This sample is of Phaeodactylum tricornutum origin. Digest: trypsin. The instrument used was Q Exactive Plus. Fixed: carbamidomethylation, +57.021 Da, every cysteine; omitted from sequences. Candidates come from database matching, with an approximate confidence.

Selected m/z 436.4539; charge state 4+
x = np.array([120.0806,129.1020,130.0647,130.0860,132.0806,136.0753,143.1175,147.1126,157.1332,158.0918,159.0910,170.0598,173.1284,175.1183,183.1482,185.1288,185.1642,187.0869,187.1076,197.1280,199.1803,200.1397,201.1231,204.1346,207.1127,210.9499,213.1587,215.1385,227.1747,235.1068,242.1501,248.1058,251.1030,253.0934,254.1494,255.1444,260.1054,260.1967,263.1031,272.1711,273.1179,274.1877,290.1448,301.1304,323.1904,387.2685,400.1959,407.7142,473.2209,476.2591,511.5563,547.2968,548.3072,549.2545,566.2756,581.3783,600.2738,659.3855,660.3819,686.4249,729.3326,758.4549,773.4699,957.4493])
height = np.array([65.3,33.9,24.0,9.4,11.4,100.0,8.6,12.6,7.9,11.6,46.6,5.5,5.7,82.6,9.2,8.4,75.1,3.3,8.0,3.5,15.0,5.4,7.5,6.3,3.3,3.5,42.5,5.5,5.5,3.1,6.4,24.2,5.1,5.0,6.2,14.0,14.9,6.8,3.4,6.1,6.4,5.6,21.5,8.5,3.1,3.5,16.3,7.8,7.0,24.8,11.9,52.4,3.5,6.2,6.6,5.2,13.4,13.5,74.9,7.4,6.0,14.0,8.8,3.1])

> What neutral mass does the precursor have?
1741.786 Da, where the mass equals 4 times (m/z − 1.00728).

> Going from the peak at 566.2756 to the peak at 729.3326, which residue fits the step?
Gap of 163.0570 observed, consistent with residue mass 163.0633 for tyrosine (Y).

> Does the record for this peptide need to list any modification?
No reportable modification.

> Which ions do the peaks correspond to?
* 175.1183 = y1 +R
* 290.1448 = y2 +D
* 600.2738 = y4 +YF
* 566.2756 = b5
* 729.3326 = b6 +Y
* 957.4493 = b8 +ID
* 273.1179 = y2-NH3
* 158.0918 = a2
* 120.0806 = F immonium
* 136.0753 = Y immonium
* 159.0910 = W immonium

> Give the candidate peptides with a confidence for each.
ANKHDYIDWYFDR
Assignment confidence: 99%

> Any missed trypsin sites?
Number missed: 1, directly after K3.

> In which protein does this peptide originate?
NAD-dependent epimerase/dehydratase domain-containing protein (PTTT1_LOCUS5212, A0A8J9S034), residues 215 to 227.

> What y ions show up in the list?
y1, y2 and y4.